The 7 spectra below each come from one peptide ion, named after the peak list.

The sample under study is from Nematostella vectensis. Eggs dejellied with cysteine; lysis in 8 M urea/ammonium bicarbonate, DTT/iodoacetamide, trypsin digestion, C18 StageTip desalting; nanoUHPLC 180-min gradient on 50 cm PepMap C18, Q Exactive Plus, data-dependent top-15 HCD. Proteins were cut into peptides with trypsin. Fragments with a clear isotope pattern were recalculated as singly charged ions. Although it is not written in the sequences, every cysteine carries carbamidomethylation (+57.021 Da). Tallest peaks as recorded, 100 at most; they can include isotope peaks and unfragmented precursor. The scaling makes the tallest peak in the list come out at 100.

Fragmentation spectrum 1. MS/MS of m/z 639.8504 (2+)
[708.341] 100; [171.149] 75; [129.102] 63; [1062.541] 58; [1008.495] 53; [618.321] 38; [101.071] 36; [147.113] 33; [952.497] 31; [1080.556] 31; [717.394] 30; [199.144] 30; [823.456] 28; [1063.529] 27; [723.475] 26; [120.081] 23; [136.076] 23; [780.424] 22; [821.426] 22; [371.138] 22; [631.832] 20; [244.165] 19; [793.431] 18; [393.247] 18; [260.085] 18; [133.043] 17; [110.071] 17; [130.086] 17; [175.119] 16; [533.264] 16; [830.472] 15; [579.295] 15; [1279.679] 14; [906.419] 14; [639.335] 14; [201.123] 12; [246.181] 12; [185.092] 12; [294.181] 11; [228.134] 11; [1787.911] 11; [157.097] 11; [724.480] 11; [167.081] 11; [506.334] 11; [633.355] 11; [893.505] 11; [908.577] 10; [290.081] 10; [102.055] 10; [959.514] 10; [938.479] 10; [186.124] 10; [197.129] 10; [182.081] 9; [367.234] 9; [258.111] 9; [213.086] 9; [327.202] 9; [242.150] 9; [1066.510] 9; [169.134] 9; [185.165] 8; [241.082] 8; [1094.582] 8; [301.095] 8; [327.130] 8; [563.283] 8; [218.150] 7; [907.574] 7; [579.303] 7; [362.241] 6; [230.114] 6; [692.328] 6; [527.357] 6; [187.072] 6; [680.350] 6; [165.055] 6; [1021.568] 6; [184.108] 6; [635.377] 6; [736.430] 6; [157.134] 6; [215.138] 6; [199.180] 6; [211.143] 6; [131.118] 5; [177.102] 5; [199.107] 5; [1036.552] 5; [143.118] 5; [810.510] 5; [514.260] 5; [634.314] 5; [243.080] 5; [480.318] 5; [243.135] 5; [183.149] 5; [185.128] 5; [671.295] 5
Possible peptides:
* VVQESTELFVK - firm
Fragment annotation:
* 101.071 = Imm-Q
* 102.055 = Imm-E
* 120.081 = Imm-F
* 129.102 = y(1)-18
* 130.086 = y(1)-17
* 147.113 = y(1)
* 171.149 = a(2)
* 199.144 = b(2)
* 246.181 = y(2)
* 327.202 = b(3)
* 393.247 = y(3)
* 506.334 = y(4)
* 635.377 = y(5)
* 736.430 = y(6)
* 823.456 = y(7)
* 952.497 = y(8)
* 1062.541 = y(9)-18
* 1063.529 = y(9)-17
* 1080.556 = y(9)

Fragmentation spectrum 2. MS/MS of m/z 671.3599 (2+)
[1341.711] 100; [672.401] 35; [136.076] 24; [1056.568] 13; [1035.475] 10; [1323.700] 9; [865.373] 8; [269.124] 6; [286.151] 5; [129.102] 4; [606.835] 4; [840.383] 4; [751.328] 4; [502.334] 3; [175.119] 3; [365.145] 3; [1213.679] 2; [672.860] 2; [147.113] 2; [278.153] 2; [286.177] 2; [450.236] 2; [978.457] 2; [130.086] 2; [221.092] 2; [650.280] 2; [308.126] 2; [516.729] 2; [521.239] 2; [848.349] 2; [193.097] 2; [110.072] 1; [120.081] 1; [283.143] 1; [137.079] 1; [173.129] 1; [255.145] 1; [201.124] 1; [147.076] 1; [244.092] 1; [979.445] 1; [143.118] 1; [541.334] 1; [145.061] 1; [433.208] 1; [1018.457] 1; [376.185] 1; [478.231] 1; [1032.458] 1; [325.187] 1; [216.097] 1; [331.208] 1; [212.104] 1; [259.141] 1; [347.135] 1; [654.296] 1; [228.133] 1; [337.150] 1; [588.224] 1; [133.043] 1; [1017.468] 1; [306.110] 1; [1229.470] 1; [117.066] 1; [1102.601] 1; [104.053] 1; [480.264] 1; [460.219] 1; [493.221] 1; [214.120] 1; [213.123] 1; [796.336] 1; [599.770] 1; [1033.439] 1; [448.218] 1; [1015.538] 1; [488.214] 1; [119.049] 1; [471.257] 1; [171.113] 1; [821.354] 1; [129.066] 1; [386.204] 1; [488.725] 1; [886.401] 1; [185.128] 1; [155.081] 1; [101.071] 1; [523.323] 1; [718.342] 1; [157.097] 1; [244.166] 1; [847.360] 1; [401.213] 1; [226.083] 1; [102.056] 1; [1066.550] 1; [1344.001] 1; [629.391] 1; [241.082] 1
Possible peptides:
* ERPPSASDLITR - good
Fragment annotation:
* 102.056 = a(1)
* 175.119 = y(1)
* 259.141 = y(2)-17
* 269.124 = b(2)-17
* 286.151 = b(2)
* 471.257 = y(9)-18(2+)
* 502.334 = y(4)
* 606.835 = y(11)(2+)
* 840.383 = b(8)
* 1056.568 = y(10)
* 1066.550 = b(10)
* 1341.711 = prec

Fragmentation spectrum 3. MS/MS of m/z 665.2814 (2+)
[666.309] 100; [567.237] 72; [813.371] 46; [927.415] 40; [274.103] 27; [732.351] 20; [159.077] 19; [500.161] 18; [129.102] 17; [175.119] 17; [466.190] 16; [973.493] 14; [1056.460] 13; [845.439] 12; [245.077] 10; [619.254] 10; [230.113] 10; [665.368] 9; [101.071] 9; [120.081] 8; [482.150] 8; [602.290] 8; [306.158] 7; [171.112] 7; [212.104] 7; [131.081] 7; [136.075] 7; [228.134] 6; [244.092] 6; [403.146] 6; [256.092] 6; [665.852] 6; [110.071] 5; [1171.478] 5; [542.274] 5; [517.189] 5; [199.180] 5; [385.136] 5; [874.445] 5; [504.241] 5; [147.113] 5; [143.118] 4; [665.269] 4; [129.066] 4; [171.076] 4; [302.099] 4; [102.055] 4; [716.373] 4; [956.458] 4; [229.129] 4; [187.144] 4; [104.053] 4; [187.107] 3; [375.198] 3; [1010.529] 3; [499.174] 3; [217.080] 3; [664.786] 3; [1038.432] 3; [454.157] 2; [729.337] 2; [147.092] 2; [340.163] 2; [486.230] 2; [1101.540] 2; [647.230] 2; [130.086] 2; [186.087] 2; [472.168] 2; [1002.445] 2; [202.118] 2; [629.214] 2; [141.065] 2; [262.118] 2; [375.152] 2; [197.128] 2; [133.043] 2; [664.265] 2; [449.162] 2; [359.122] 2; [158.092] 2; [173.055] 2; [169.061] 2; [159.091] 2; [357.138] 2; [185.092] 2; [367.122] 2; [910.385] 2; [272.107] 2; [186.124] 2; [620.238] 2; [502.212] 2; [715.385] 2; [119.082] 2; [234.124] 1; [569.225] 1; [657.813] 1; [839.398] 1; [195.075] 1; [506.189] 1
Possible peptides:
* TGDENFVTCMR - firm
Fragment annotation:
* 102.055 = Imm-E
* 104.053 = Imm-M
* 120.081 = Imm-F
* 131.081 = a(2)
* 133.043 = Imm-C(cam)
* 141.065 = b(2)-18
* 158.092 = y(1)-17
* 159.077 = b(2)
* 173.055 = int(GD)
* 175.119 = y(1)
* 217.080 = int(DE-28)
* 234.124 = int(NF-28)
* 244.092 = int(EN)
* 245.077 = int(DE)
* 256.092 = b(3)-18
* 262.118 = int(NF)
* 274.103 = b(3)
* 302.099 = int(GDE)
* 306.158 = y(2)
* 359.122 = int(DEN)
* 375.152 = a(4)
* 385.136 = b(4)-18
* 403.146 = b(4)
* 449.162 = y(3)-17
* 466.190 = y(3)
* 499.174 = b(5)-18
* 500.161 = b(5)-17
* 506.189 = int(DENF)
* 517.189 = b(5)
* 567.237 = y(4)
* 647.230 = b(6)-17
* 813.371 = y(6)
* 910.385 = y(7)-17
* 927.415 = y(7)
* 1056.460 = y(8)
* 1171.478 = y(9)

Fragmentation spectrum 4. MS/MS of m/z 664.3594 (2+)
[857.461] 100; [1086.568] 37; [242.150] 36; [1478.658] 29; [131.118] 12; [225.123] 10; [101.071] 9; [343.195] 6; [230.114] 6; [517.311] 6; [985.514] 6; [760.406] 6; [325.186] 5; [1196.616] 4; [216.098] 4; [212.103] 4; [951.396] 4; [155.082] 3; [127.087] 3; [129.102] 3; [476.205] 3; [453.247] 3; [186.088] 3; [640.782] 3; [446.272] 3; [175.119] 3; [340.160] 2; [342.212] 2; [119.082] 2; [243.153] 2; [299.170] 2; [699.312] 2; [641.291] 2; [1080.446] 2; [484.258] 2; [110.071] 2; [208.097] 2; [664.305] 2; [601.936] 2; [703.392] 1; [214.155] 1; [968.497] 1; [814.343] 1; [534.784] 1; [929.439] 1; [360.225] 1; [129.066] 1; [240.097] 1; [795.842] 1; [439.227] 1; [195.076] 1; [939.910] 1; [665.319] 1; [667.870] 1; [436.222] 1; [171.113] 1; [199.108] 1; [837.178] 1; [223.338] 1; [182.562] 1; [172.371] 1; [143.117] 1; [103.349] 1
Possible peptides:
* IQTQPGWAGTLR - firm
Fragment annotation:
* 101.071 = Imm-Q
* 127.087 = int(PG-28)
* 129.066 = int(AG)
* 155.082 = int(PG)
* 175.119 = y(1)
* 212.103 = int(QT-18)
* 214.155 = a(2)
* 225.123 = b(2)-17
* 230.114 = int(QT)
* 242.150 = b(2)
* 243.153 = b(2)+i
* 325.186 = b(3)-18
* 343.195 = b(3)
* 446.272 = y(4)
* 453.247 = b(4)-18
* 484.258 = y(9)-18(2+)
* 517.311 = y(5)
* 534.784 = y(10)-18(2+)
* 703.392 = y(6)
* 760.406 = y(7)
* 857.461 = y(8)
* 968.497 = y(9)-17
* 985.514 = y(9)
* 1086.568 = y(10)
* 1196.616 = y(11)-18

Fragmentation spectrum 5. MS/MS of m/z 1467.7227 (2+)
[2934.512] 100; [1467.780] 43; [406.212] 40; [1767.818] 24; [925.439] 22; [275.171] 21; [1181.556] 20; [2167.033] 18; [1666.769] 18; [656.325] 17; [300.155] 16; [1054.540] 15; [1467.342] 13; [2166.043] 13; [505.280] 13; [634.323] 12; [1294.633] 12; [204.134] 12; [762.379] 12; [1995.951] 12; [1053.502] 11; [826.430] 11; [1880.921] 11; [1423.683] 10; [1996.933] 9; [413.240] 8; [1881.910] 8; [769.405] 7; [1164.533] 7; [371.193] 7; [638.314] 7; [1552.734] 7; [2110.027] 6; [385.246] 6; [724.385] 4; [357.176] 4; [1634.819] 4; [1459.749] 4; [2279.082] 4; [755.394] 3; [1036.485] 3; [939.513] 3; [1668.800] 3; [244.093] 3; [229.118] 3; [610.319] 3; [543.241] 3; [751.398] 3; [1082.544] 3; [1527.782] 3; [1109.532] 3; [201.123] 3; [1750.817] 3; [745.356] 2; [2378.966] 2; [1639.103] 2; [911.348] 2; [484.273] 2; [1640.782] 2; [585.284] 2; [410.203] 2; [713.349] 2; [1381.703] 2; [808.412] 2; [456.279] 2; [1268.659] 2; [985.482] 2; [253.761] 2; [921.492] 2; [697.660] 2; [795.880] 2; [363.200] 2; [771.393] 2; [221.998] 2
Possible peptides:
* LADIAGDLGLDLTNEELQQYQEVMAGK - firm
Fragment annotation:
* 201.123 = int(DI-28)
* 204.134 = y(2)
* 229.118 = int(DI)
* 244.093 = int(NE)
* 275.171 = y(3)
* 300.155 = b(3)
* 357.176 = int(QEV)
* 371.193 = int(ELQ)
* 385.246 = a(4)
* 406.212 = y(4)
* 413.240 = b(4)
* 456.279 = a(5)
* 484.273 = b(5)
* 505.280 = y(5)
* 634.323 = y(6)
* 638.314 = b(7)-18
* 656.325 = b(7)
* 745.356 = y(7)-17
* 751.398 = b(8)-18
* 762.379 = y(7)
* 769.405 = b(8)
* 808.412 = b(9)-18
* 826.430 = b(9)
* 921.492 = b(10)-18
* 925.439 = y(8)
* 939.513 = b(10)
* 1036.485 = y(9)-17
* 1053.502 = y(9)
* 1054.540 = b(11)
* 1164.533 = y(10)-17
* 1181.556 = y(10)
* 1268.659 = b(13)
* 1294.633 = y(11)
* 1423.683 = y(12)
* 1552.734 = y(13)
* 1640.782 = b(16)
* 1666.769 = y(14)
* 1750.817 = y(15)-17
* 1767.818 = y(15)
* 1880.921 = y(16)
* 1881.910 = y(16)+i
* 1995.951 = y(17)
* 2166.043 = y(19)
* 2167.033 = y(19)+i

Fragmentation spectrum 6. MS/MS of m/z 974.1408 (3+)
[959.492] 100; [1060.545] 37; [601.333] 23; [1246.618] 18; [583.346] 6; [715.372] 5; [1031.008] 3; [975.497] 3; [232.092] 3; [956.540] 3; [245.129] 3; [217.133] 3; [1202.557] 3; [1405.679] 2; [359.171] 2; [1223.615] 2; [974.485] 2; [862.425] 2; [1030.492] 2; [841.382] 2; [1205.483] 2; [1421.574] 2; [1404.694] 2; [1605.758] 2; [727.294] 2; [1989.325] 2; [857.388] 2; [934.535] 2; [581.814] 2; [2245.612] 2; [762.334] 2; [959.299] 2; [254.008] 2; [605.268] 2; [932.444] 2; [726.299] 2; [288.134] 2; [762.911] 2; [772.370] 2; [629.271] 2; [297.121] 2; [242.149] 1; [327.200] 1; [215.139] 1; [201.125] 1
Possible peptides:
* SGSISSNELQQALSNGTWTPFNPETVR - good
Fragment annotation:
* 217.133 = int(PF-28)
* 232.092 = b(3)
* 242.149 = int(LQ)
* 245.129 = int(PF)
* 288.134 = int(TW)
* 359.171 = int(PFN)
* 601.333 = y(5)
* 715.372 = y(6)
* 762.334 = b(8)
* 857.388 = b(9)-18
* 862.425 = y(7)
* 959.492 = y(8)
* 1060.545 = y(9)
* 1202.557 = b(12)
* 1246.618 = y(10)
* 1404.694 = y(12)
* 1605.758 = y(14)

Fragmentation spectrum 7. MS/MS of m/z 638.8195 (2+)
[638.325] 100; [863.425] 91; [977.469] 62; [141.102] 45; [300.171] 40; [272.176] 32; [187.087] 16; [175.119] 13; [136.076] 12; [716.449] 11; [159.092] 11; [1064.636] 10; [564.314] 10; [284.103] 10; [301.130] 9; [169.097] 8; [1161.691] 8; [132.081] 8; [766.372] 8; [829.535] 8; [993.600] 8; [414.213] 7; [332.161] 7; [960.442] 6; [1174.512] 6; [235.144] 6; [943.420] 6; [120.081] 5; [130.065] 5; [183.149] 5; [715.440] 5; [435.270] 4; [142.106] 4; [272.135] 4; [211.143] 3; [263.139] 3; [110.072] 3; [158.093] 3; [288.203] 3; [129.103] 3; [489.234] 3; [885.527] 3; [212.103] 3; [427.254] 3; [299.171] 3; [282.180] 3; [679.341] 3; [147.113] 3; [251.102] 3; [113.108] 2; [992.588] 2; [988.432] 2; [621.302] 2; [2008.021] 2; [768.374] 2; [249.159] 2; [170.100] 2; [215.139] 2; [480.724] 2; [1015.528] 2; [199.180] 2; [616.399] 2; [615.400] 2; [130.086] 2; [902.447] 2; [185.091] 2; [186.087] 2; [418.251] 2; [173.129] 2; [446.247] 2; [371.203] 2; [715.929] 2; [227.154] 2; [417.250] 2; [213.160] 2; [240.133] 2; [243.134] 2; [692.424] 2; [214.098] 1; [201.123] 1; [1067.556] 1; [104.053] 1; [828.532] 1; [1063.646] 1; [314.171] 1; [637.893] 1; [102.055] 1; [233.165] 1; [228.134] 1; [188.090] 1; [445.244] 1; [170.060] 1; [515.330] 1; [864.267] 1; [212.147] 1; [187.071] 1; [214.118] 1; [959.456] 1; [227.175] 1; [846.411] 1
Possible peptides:
* LWNPSDEFLR - firm
Fragment annotation:
* 102.055 = Imm-E
* 120.081 = Imm-F
* 158.093 = y(1)-17
* 159.092 = Imm-W
* 175.119 = y(1)
* 185.091 = int(PS)
* 212.103 = int(NP)
* 272.176 = a(2)
* 288.203 = y(2)
* 300.171 = b(2)
* 301.130 = int(WN)
* 414.213 = b(3)
* 435.270 = y(3)
* 480.724 = y(8)-17(2+)
* 489.234 = y(8)(2+)
* 564.314 = y(4)
* 679.341 = y(5)
* 766.372 = y(6)
* 863.425 = y(7)
* 959.456 = y(8)-18
* 960.442 = y(8)-17
* 977.469 = y(8)